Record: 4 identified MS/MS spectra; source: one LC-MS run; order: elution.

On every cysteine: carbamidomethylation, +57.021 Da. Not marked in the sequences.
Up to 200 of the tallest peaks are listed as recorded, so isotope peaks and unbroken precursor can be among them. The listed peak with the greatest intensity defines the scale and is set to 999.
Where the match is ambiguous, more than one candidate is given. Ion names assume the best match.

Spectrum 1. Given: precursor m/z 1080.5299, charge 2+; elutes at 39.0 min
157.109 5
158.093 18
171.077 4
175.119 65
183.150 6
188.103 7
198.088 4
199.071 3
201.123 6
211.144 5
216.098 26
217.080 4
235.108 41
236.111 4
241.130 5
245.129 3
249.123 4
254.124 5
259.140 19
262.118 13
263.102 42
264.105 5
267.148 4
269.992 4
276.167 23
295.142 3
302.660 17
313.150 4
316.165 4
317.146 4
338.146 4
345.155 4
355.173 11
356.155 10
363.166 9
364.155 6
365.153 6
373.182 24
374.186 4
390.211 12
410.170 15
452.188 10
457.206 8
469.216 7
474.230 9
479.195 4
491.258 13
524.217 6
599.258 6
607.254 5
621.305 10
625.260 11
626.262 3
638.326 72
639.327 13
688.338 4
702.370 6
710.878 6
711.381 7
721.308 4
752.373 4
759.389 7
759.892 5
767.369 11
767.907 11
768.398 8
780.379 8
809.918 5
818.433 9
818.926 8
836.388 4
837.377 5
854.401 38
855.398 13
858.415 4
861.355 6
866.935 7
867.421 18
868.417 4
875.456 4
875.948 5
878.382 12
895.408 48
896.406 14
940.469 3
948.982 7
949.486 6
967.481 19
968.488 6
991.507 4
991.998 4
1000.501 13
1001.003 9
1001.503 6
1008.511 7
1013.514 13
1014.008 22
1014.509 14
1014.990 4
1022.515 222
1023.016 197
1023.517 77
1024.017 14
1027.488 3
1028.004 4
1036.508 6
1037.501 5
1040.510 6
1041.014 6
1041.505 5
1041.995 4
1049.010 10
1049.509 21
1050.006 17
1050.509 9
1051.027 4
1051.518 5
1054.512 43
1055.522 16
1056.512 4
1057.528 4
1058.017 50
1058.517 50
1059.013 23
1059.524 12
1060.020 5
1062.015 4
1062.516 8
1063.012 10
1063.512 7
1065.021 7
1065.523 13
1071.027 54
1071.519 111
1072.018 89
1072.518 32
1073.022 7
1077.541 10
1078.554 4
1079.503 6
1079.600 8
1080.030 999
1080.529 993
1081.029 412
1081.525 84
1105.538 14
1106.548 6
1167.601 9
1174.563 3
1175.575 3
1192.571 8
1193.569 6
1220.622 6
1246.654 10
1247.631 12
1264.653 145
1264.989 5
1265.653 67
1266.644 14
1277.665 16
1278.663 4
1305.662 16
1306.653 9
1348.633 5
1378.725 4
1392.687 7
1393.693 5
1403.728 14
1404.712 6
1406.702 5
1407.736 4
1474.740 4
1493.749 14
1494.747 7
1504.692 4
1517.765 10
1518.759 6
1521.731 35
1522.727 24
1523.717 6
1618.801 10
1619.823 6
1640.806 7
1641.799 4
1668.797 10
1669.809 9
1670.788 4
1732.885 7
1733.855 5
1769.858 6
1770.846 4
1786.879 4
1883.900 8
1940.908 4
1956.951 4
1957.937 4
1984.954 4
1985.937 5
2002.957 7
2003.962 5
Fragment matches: y1-H2O 157.109; y1-NH3 158.093; y1 175.119; internal PI-CO 183.150; internal NT-CO 188.103; internal NT-H2O 198.088; internal SE-H2O 199.071; internal IS 201.123; internal PI 211.144; internal NT 216.098; internal SE 217.080; a2 235.108; a2 iso1 236.111; internal FT 249.123; y2-NH3 259.140; internal FN 262.118; b2 263.102; b2 iso1 264.105; internal FF-CO 267.148; y2 276.167; internal FF 295.142; internal TNT 317.146; internal FNT-H2O 345.155; internal FNT 363.166; y3-NH3 373.182; y3-NH3 iso1 374.186; y3 390.211; b3 410.170; y4-NH3 474.230; y4 491.258; b4 524.217; b5-H2O 607.254; y5-NH3 621.305; b5 625.260; b5 iso1 626.262; y5 638.326; y5 iso1 639.327; b12-NH3++ 688.338; y12-NH3++ 702.370; y12++ 710.878; y12++ iso1 711.381; b13-H2O++ 752.373; y13-NH3++ 759.389; y13-NH3++ iso1 759.892; y6 767.369; y13++ 767.907; y14-NH3++ 809.918; y14++ 818.433; y7-H2O 836.388; y7-NH3 837.377; y7 854.401; y7 iso1 855.398; y15-NH3++ 866.935; y15++ 875.456; b7-NH3 878.382; b7 895.408; b7 iso1 896.406; y16-NH3++ 940.469; y16++ 948.982; y16++ iso1 949.486; y8 967.481; y8 iso1 968.488; y17-H2O++ 1013.514; y17-NH3++ 1014.008; y17-NH3++ iso1 1014.509; y17++ 1022.515; y17++ iso1 1023.016; y17++ iso2 1023.517; y17++ iso3 1024.017; y9-H2O 1036.508; y9 1054.512; y9 iso1 1055.522; precursor-H2O++ 1071.027; precursor-NH3++ 1071.519; precursor-NH3++ iso1 1072.018; precursor-NH3++ iso2 1072.518; precursor-NH3++ iso3 1073.022; a9 1077.541; precursor++ 1080.030; precursor++ iso1 1080.529; precursor++ iso2 1081.029; precursor++ iso3 1081.525; b9 1105.538; b9 iso1 1106.548; y10 1167.601; b10-H2O 1174.563; b10-H2O iso1 1175.575; b10 1192.571; b10 iso1 1193.569; y11-H2O 1246.654; y11-NH3 1247.631; y11 1264.653; y11 iso1 1265.653; a11 1277.665; a11 iso1 1278.663; b11 1305.662; b12 1392.687; b12 iso1 1393.693; y12-NH3 1403.728; b13-NH3 1504.692; y13-NH3 1517.765; y13-NH3 iso1 1518.759; b13 1521.731; b13 iso1 1522.727; b13 iso2 1523.717; y14-NH3 1618.801; a14 1640.806; a14 iso1 1641.799; b14 1668.797; b14 iso1 1669.809; y15-NH3 1732.885; b15 1769.858; b16 1883.900; a17 1956.951; b17 1984.954
Candidate peptides:
1) DFFNTNRPISISEFTNTR picked at isotope +1 (confident)
PTMs: none; Monoisotopic mass: 2158.0443 Da; Intensity explained: 87%; Bonds covered: 17 of 17; Species: Echinococcus multilocularis

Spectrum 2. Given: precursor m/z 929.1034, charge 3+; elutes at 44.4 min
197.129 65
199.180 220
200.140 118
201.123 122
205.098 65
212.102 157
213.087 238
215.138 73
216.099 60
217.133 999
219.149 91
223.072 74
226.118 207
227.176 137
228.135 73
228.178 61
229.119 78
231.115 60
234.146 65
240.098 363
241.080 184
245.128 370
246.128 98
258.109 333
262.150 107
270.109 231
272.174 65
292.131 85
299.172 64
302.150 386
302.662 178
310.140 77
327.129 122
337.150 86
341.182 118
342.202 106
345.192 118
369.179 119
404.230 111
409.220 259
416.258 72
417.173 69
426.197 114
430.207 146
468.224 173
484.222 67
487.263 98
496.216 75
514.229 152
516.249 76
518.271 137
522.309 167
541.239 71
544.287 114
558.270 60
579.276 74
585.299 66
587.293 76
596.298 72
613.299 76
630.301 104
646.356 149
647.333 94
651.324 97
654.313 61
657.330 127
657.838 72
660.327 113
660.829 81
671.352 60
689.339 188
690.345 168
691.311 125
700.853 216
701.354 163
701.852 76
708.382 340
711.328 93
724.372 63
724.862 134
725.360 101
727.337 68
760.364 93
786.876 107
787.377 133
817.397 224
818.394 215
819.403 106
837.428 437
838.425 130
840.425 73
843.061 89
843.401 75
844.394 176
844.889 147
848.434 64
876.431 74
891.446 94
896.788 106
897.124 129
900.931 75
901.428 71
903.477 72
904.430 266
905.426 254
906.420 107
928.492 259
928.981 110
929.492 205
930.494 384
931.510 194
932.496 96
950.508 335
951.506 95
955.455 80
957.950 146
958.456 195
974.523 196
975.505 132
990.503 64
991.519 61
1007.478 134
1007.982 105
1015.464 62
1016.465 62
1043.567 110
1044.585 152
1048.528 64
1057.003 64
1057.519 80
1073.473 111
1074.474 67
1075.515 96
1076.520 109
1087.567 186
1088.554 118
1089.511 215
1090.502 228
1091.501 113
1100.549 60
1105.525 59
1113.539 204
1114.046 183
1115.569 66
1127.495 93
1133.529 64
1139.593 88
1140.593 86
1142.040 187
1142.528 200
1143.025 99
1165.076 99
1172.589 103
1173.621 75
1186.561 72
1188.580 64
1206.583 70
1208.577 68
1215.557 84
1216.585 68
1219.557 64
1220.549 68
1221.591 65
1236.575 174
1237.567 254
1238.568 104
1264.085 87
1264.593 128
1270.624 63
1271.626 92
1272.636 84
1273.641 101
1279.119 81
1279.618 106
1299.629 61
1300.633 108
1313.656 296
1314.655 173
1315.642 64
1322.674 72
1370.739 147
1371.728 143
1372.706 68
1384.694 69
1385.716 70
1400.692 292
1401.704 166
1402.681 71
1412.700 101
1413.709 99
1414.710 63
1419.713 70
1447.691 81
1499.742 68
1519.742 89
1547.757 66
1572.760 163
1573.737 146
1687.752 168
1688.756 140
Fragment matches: b2-H2O 240.098; b2-NH3 241.080; y2-NH3 245.128; b2 258.109; y2 262.150; internal GPD 270.109; internal PFG 302.150; b3-H2O 337.150; internal GPDV 369.179; y3 409.220; internal FGPD 417.173; internal PDVN 426.197; internal QPFG 430.207; b4-H2O 484.222; internal PFGPD 514.229; y4 522.309; b5-H2O 541.239; y8++ 544.287; internal PFGPDV 613.299; internal PDVNID 654.313; y10++ 657.330; y11++ 700.853; y11++ iso1 701.354; y11++ iso2 701.852; y5 708.382; y13++ 786.876; y13++ iso1 787.377; y6 837.428; y6 iso1 838.425; y22+++ 843.061; y22+++ iso1 843.401; y14++ 844.394; y14++ iso1 844.889; y15++ 900.931; y15++ iso1 901.428; y7-H2O 932.496; y7 950.508; y7 iso1 951.506; y16++ 957.950; y16++ iso1 958.456; y17++ 1007.478; y17++ iso1 1007.982; y8 1087.567; y19++ 1113.539; y19++ iso1 1114.046; y20-NH3++ 1133.529; y20++ 1142.040; y21-H2O++ 1206.583; y21++ 1215.557; y9 1216.585; y22++ 1264.085; y22++ iso1 1264.593; y10 1313.656; y10 iso1 1314.655; y11 1400.692; y11 iso1 1401.704; y13 1572.760; y14 1687.752; y14 iso1 1688.756
Candidate peptides:
1) EQPFGPDVNIDGDSPEHLEWIFSR picked at isotope +1 (confident)
PTMs: none; Monoisotopic mass: 2783.2827 Da; Intensity explained: 37%; Bonds covered: 19 of 23; Species: Echinococcus multilocularis

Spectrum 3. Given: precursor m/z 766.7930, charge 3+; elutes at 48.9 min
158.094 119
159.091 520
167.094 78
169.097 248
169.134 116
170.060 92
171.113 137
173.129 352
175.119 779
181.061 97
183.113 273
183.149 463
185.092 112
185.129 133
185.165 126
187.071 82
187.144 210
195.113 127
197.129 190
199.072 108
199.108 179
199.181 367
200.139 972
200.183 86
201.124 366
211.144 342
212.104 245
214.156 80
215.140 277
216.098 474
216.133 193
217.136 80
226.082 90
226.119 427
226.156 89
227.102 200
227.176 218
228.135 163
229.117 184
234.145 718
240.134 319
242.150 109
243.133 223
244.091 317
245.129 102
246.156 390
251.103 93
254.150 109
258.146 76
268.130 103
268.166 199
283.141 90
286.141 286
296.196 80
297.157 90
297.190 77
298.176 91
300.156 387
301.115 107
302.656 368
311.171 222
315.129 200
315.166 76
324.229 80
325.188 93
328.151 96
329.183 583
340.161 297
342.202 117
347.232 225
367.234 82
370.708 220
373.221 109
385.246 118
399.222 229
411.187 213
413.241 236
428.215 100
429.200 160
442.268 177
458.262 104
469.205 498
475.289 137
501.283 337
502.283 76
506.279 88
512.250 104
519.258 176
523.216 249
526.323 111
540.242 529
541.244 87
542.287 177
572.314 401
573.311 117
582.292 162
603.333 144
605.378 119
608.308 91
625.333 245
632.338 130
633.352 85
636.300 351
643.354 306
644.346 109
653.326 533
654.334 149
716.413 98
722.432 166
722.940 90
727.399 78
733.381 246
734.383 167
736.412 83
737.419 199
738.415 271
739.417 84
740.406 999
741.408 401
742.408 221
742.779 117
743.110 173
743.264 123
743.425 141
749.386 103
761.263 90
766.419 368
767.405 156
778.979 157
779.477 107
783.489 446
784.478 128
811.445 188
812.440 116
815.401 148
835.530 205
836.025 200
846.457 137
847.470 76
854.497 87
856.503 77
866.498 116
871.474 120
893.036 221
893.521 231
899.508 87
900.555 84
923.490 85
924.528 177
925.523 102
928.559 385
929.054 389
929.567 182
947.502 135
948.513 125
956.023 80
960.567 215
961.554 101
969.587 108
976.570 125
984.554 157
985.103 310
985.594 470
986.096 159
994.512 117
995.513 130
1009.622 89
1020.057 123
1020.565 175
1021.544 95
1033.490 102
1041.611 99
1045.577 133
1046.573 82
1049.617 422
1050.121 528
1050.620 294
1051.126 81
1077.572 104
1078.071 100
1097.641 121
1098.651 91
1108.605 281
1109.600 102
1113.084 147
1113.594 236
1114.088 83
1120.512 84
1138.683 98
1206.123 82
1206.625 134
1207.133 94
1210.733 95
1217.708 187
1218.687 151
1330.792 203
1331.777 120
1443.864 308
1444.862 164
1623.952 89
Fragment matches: b2-NH3 183.113; b2 200.139; y2-H2O 216.133; y2 234.145; internal LAD 300.156; b3-H2O 311.171; b3 329.183; internal DLI 342.202; y3 347.232; internal LADL 413.241; internal ELAD 429.200; b4 442.268; y4-NH3 458.262; y4 475.289; y12++ 722.432; y12++ iso1 722.940; y19+++ 742.779; y19+++ iso1 743.110; y13++ 778.979; y13++ iso1 779.477; y14++ 835.530; y14++ iso1 836.025; y7-NH3 846.457; b8 854.497; y15++ 893.036; y16++ 928.559; y16++ iso1 929.054; y8 960.567; y17-NH3++ 976.570; y17++ 985.103; y18++ 1049.617; y18++ iso1 1050.121; y18++ iso2 1050.620; y18++ iso3 1051.126; y10 1217.708; y11 1330.792; y12 1443.864; y12 iso1 1444.862
Candidate peptides:
1) AKELADLILLTRPFLQQISK picked at isotope +1 (confident)
PTMs: none; Monoisotopic mass: 2296.3519 Da; Intensity explained: 25%; Bonds covered: 14 of 19; Species: Echinococcus multilocularis

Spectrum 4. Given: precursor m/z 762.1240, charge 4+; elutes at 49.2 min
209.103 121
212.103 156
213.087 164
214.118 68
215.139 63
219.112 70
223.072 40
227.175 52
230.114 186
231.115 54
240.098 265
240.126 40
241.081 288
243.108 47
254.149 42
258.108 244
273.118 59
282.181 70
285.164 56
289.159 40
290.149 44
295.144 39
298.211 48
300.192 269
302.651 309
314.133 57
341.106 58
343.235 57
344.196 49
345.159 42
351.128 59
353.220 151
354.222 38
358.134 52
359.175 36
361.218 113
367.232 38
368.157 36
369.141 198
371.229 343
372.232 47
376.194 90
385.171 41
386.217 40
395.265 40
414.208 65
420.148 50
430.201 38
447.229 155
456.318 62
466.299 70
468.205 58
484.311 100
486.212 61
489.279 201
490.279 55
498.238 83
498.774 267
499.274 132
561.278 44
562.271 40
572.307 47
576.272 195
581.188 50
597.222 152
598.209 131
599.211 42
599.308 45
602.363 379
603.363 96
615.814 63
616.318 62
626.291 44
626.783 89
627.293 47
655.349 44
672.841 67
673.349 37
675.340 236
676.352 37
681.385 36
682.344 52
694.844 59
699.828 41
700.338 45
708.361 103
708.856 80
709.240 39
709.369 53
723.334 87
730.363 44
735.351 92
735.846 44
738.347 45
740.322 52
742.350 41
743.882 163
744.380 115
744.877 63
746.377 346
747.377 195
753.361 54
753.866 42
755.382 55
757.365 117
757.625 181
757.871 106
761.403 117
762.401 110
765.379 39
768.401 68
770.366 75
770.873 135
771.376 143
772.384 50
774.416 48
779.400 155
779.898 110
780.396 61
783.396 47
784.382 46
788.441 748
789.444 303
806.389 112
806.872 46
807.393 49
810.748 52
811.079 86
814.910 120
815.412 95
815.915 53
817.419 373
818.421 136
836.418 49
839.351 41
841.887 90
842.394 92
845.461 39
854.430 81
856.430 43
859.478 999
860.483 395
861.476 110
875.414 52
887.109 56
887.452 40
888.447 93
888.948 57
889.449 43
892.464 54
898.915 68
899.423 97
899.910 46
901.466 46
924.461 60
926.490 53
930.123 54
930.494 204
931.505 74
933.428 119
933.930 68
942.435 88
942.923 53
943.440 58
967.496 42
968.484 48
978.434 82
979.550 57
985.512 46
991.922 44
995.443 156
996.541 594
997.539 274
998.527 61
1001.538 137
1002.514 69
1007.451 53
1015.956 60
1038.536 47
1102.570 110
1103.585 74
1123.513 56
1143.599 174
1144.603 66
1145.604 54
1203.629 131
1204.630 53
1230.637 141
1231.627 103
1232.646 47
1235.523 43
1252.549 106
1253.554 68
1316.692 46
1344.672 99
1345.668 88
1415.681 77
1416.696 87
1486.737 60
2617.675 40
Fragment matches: internal HA 209.103; internal AAA 214.118; internal FA 219.112; a2 230.114; a2 iso1 231.115; b2-H2O 240.098; b2-NH3 241.081; internal QN 243.108; b2 258.108; internal ANS 273.118; internal RQ 285.164; internal FAA 290.149; y3-NH3 344.196; internal QND 358.134; y3 361.218; b3-H2O 368.157; b3-NH3 369.141; y6-NH3++ 386.217; internal RQE 414.208; internal NSFH 486.212; y4 489.279; y4 iso1 490.279; b8-NH3++ 498.238; y8++ 498.774; y8++ iso1 499.274; internal RQEF 561.278; y9++ 572.307; b5-H2O 597.222; b5-NH3 598.209; b5-NH3 iso1 599.211; y5 602.363; y5 iso1 603.363; y10++ 615.814; y10++ iso1 616.318; b10-H2O++ 626.291; b10-NH3++ 626.783; y11++ 672.841; b11-H2O++ 699.828; y12++ 708.361; y12++ iso1 708.856; y19+++ 730.363; b12-H2O++ 735.351; b12-H2O++ iso1 735.846; y13++ 743.882; y13++ iso1 744.380; y13++ iso2 744.877; precursor-H2O++++ 757.365; precursor-NH3++++ 757.625; precursor-NH3++++ iso1 757.871; b13-H2O++ 770.873; b13-H2O++ iso1 771.376; y14++ 779.400; y14++ iso1 779.898; y14++ iso2 780.396; y6 788.441; y6 iso1 789.444; b14-H2O++ 806.389; b14-NH3++ 806.872; y21+++ 810.748; y21+++ iso1 811.079; y15++ 814.910; y15++ iso1 815.412; y15++ iso2 815.915; b7-NH3 839.351; b15-H2O++ 841.887; b15-H2O++ iso1 842.394; y7 859.478; y7 iso1 860.483; y23+++ 887.109; y16++ 888.447; y16++ iso1 888.948; y16++ iso2 889.449; b16-H2O++ 898.915; b16-NH3++ 899.423; b17-H2O++ 942.435; b17-NH3++ 942.923; b8-NH3 995.443; y8 996.541; y8 iso1 997.539; b18-H2O++ 1015.956; b9-NH3 1123.513; y9 1143.599; y9 iso1 1144.603; y9 iso2 1145.604; y10 1230.637; b10-NH3 1252.549; b10-NH3 iso1 1253.554; y11 1344.672; y11 iso1 1345.668; y13 1486.737
Candidate peptides:
1) QEQNDQLRQEFAAAANSFHAWLQSVR picked at isotope +1 (confident)
PTMs: none; Monoisotopic mass: 3043.4649 Da; Intensity explained: 57%; Bonds covered: 18 of 25; Species: Echinococcus multilocularis

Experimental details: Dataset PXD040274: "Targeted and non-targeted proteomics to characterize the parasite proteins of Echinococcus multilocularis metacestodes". Source organism: Echinococcus multilocularis. The sample: material: metacestode vesicle tissue; method: nanoLC C18, Q Exactive, data-dependent label-free. Digestion enzyme: trypsin. The fragments were produced by HCD.